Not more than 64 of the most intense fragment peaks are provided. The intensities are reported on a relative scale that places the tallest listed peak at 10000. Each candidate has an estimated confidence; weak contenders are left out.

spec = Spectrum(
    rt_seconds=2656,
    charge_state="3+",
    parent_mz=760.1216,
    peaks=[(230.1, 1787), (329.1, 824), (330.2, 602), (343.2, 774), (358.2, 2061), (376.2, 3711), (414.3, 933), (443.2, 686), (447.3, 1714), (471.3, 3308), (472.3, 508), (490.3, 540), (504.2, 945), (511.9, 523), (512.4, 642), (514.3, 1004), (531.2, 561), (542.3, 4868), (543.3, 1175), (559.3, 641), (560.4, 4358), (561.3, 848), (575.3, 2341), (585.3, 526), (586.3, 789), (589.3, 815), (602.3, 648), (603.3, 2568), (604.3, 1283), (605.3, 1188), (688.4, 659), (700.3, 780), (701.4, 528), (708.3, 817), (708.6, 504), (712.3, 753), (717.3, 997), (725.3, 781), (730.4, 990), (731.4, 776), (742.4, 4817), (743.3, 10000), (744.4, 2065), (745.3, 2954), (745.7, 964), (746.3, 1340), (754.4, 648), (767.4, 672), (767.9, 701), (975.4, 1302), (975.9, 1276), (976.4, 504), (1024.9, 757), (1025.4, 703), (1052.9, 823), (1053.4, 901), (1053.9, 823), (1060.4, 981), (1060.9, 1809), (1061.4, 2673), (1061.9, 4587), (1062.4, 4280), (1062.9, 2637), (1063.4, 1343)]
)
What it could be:
1) [TMT6plex]-VTAEDK[TMT6plex]GTGNK[TMT6plex]NK[TMT6plex]	good
Modified residues: a TMT 6/10/11-plex tag on the N-terminus, a TMT 6/10/11-plex tag on K6, a TMT 6/10/11-plex tag on K11 and a TMT 6/10/11-plex tag on K13
Formula: C87[13C]16H176N22[15N]4O30
Precursor error: -1.5 ppm
Bond coverage: 6 of 12
Peak assignments: 329.1 [b1] | 358.2 [y1-H2O] | 376.2 [y1] | 490.3 [y2] | 560.4 [y6²⁺] | 589.3 [y7²⁺] | 745.3 [b5] | 754.4 [precursor-H2O³⁺] | 767.4 [y8²⁺] | 975.4 [y12²⁺]

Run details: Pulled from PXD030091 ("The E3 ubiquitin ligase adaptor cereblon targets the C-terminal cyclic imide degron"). The study covers Homo sapiens and Bos taurus. Proteolytic enzyme: trypsin. MS2 spectra: CID, acquired on Orbitrap Fusion Lumos. The fragment scans are low resolution (about ±0.5 m/z).